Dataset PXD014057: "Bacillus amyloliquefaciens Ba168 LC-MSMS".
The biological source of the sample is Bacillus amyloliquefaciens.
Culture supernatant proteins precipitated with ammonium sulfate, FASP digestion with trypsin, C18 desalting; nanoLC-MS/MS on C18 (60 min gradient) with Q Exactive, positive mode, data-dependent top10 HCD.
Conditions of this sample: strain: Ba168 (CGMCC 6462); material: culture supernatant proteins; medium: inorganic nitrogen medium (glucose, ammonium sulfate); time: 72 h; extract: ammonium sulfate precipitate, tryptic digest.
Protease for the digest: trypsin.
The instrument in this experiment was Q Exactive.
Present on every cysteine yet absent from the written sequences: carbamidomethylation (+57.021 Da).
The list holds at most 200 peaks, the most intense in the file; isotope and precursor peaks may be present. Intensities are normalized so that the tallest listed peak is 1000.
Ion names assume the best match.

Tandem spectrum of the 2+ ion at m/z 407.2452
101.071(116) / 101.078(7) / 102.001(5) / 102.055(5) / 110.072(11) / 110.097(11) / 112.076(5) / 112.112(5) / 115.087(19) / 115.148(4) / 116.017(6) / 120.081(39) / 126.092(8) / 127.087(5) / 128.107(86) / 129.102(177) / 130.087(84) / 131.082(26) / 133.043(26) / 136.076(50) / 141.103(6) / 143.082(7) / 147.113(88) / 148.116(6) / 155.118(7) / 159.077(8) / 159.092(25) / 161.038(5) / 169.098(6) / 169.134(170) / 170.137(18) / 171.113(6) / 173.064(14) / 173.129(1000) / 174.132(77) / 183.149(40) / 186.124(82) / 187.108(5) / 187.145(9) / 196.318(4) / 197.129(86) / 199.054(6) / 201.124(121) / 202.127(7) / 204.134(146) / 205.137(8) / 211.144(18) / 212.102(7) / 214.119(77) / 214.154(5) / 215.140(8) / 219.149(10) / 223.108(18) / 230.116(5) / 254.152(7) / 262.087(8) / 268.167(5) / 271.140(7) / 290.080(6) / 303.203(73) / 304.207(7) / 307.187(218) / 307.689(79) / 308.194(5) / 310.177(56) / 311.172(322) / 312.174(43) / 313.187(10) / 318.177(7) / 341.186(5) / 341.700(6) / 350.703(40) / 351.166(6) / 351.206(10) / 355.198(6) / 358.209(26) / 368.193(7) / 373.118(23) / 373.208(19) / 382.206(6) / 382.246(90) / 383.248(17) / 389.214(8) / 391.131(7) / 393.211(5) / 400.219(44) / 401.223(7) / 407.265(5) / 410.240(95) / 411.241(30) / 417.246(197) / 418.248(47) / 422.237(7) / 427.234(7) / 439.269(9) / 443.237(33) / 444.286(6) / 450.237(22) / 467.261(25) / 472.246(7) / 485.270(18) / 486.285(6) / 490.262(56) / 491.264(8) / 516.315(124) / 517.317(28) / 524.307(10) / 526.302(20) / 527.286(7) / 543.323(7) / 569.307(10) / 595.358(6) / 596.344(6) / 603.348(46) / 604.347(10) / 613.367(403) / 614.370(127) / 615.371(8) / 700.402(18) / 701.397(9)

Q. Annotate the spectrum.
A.
  129.102 y1-H2O
  130.087 y1-NH3
  147.113 y1
  148.116 y1 isotope
  169.134 VP-CO internal
  170.137 VP-CO internal isotope
  173.129 a2
  174.132 a2 isotope
  186.124 y2-H2O
  187.108 y2-NH3
  197.129 VP internal
  201.124 b2
  202.127 b2 isotope
  204.134 y2
  205.137 y2 isotope
  214.119 VN internal
  271.140 NVG internal
  303.203 y3
  304.207 y3 isotope
  307.187 y6^2
  307.689 y6^2 isotope
  308.194 y6^2 2nd isotope
  311.172 PVN internal
  312.174 PVN internal isotope
  313.187 VNV internal
  400.219 y4-NH3
  401.223 y4-NH3 isotope
  410.240 VPVN internal
  411.241 VPVN internal isotope
  417.246 y4
  418.248 y4 isotope
  467.261 PVNVG internal
  516.315 y5
  517.317 y5 isotope
  596.344 y6-NH3
  613.367 y6
  614.370 y6 isotope
  615.371 y6 2nd isotope

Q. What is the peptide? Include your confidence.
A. TVPVNVGK
Reliability: 99%